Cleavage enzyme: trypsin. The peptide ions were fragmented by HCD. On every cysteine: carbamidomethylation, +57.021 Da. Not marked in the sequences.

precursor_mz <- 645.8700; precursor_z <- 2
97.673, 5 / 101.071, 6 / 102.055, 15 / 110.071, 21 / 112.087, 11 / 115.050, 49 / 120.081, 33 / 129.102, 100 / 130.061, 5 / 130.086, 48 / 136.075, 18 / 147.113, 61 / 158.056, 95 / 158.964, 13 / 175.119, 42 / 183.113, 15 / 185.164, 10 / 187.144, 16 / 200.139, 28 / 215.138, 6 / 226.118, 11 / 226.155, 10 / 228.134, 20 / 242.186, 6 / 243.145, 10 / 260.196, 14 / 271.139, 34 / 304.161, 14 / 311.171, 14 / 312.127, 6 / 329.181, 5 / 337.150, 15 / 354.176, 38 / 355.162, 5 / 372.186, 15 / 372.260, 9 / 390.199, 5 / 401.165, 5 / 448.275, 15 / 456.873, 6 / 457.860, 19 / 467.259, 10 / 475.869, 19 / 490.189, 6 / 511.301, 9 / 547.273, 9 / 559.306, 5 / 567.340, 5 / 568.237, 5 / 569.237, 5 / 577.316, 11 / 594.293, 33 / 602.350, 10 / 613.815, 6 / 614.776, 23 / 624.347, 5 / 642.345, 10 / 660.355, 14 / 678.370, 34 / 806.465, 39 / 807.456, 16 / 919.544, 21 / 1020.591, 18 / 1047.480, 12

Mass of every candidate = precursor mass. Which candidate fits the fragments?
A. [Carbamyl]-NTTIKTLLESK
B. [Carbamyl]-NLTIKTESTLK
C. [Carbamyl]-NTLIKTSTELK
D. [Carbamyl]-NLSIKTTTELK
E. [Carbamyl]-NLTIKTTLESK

It's B: [Carbamyl]-NLTIKTESTLK. The number of matched b and y ions is 3 for A, 12 for B, 9 for C, 6 for D and 10 for E.

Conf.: firm, 99%
Labelled peaks: 102.055 (E immonium) | 129.102 (y1-H2O) | 130.061 (a1) | 130.086 (y1-NH3) | 147.113 (y1) | 158.056 (b1) | 187.144 (internal-LT-CO) | 215.138 (internal-LT) | 242.186 (y2-H2O) | 243.145 (a2) | 260.196 (y2) | 271.139 (b2) | 354.176 (b3-H2O) | 355.162 (b3-NH3) | 372.186 (b3) | 448.275 (y4) | 467.259 (b4-H2O) | 559.306 (y5-H2O) | 567.340 (y10++) | 577.316 (y5) | 660.355 (y6-H2O) | 678.370 (y6) | 806.465 (y7) | 919.544 (y8) | 1020.591 (y9)